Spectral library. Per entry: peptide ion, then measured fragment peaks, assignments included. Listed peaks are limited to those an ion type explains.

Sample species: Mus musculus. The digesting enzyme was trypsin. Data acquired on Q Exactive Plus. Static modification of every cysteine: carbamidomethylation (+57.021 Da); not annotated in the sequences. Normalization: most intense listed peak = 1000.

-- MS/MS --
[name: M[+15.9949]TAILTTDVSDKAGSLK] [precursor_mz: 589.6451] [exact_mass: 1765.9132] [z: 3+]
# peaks
249.090|1000 "b2"
129.102|970 "y1-H2O"
805.440|902 "y8"
147.113|760 "y1"
203.102|600 "internal TT"
130.086|507 "y1-NH3"
215.139|447 "internal LT"
1221.630|443 "y12"
611.318|432 "y12++"
185.128|418 "internal AI"
1120.579|413 "y11"
1019.534|366 "y10"
185.092|349 "b2-CH4SO"
667.860|322 "y13++"
199.180|310 "internal IL-CO"
129.066|293 "internal AG"
157.133|293 "internal AI-CO"
260.196|280 "y2"
718.412|264 "y7"
221.095|259 "a2"
603.383|255 "y6"
320.127|233 "b3"
187.144|218 "internal LT-CO"
197.128|190 "internal LT-H2O"
201.122|124 "internal SL"
560.794|112 "y11++"
227.176|110 "internal IL"
863.419|107 "b8"
475.287|98 "y5"
404.251|98 "y4"
187.108|95 "internal VS"
347.229|91 "y3"
Est. probability: 0.99

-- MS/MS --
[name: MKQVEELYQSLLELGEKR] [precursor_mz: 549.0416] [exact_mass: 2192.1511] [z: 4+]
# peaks
731.410|1000 "y6"
844.488|998 "y7"
602.362|970 "y5"
175.119|765 "y1"
489.280|730 "y4"
1044.605|593 "y9"
173.128|548 "internal SL-CO"
745.349|506 "b6"
303.214|400 "y2"
201.123|257 "internal SL"
215.139|212 "internal EL-CO"
727.350|162 "b6-H2O"
958.583|161 "y8 13C"
578.325|151 "y10-NH3++"
292.128|143 "internal YQ"
957.580|141 "y8"
243.133|133 "internal EL"
Est. probability: 0.90

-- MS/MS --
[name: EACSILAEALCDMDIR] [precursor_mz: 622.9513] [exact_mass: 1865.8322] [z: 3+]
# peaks
288.202|1000 "y2"
809.326|886 "y6"
649.297|340 "y5"
922.411|317 "y7"
534.272|247 "y4"
175.119|236 "y1"
201.086|217 "b2"
133.043|188 "Imm-C(cam)"
543.219|172 "b5-H2O"
993.446|155 "y8"
343.106|135 "b3-H2O"
656.302|131 "b6-H2O"
157.134|119 "internal LA-CO"
727.347|96 "b7-H2O"
272.123|91 "internal AEA"
674.316|85 "b6"
745.351|84 "b7"
185.128|79 "internal LA"
173.092|78 "a2"
403.229|78 "y3"
183.076|74 "b2-H2O"
201.123|62 "internal SI"
522.132|61 "internal CDMD"
276.065|61 "internal CD"
561.233|61 "b5"
1122.484|60 "y9"
343.144|55 "internal CSI-H2O"
874.395|53 "b8"
314.171|50 "internal LAE"
271.176|49 "y2-NH3"
361.115|29 "b3"
430.136|28 "b4-H2O"
361.155|26 "internal CSI"
385.207|26 "internal LAEA"
1193.523|25 "y10"
227.175|23 "internal IL"
792.305|23 "y6-NH3"
533.238|22 "a5"
274.121|20 "internal LC"
1104.475|20 "y9-H2O"
448.145|19 "b4"
Est. probability: 0.99